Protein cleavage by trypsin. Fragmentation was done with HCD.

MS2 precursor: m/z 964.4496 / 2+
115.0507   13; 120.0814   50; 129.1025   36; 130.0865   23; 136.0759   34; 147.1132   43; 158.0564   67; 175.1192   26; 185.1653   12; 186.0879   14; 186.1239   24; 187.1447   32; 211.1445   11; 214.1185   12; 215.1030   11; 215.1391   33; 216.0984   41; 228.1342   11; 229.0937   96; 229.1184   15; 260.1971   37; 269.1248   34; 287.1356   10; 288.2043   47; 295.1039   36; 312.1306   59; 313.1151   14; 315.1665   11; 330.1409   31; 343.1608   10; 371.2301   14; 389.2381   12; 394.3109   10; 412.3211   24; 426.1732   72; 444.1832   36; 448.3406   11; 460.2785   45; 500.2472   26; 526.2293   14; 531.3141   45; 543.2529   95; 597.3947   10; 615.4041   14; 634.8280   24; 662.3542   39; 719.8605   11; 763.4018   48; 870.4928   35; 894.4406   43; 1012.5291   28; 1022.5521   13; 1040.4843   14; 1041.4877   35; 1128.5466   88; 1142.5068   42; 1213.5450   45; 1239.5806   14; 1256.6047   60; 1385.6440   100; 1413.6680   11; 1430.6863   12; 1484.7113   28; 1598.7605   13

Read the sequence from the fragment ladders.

Precursor (2+) at m/z 964.4496: neutral mass 1926.885 Da.

Beginning at water plus a proton (19.018), read the y ions from the C-terminus:
y1 147.1132: +128.0954 = K
y2 260.1971: +113.0839 = L/I
y3 389.2381: +129.0410 = E
y4 460.2785: +71.0404 = A
y5 531.3141: +71.0356 = A
y6 662.3542: +131.0401 = M
y7 763.4018: +101.0476 = T
y8 894.4406: +131.0388 = M
y10 1128.5466: +234.1060 = maybe A + Y, or F + S, or H + P; order not shown
y11 1256.6047: +128.0581 = Q
y12 1385.6440: +129.0393 = E
y13 1484.7113: +99.0673 = V
y14 1598.7605: +114.0492 = N
Taking the last y ion from MH+ leaves 329.13 = a gap, left open

The b series is read from the N-terminus and starts from a proton (1.007):
b1 158.0564: +157.0491 = N with the terminal +43.01
b2 229.0937: +71.0373 = A
b3 330.1409: +101.0472 = T
b4 444.1832: +114.0423 = N
b5 543.2529: +99.0697 = V

Combined: (+43.01)-NATNVEQ<gap 234.1060>MTMAAELK. These steps give only the mass of each gap. L stands for leucine or isoleucine, which have the same mass.

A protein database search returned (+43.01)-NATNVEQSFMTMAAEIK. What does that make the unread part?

- SF: calculated 234.100, observed 234.1060
Its calculated mass is 1926.882 Da, and the precursor gives 1926.885.

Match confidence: 99%
Peak identities: [(120.0814, "imm(F)"), (129.1025, "y1-H2O"), (130.0865, "y1-NH3"), (147.1132, "y1"), (158.0564, "b1"), (186.1239, "int(NV-CO)"), (214.1185, "int(NV)"), (216.0984, "int(TN)"), (229.0937, "b2"), (229.1184, "int(VE)"), (260.1971, "y2"), (269.1248, "int(ATN-H2O)"), (287.1356, "int(ATN)"), (312.1306, "b3-H2O"), (313.1151, "b3-NH3"), (315.1665, "int(TNV)"), (330.1409, "b3"), (343.1608, "int(NVE)"), (371.2301, "y3-H2O"), (389.2381, "y3"), (426.1732, "b4-H2O"), (444.1832, "b4"), (460.2785, "y4"), (526.2293, "b5-NH3"), (531.3141, "y5"), (543.2529, "b5"), (662.3542, "y6"), (763.4018, "y7"), (894.4406, "y8"), (1128.5466, "y10"), (1239.5806, "y11-NH3"), (1256.6047, "y11"), (1385.6440, "y12"), (1484.7113, "y13"), (1598.7605, "y14")]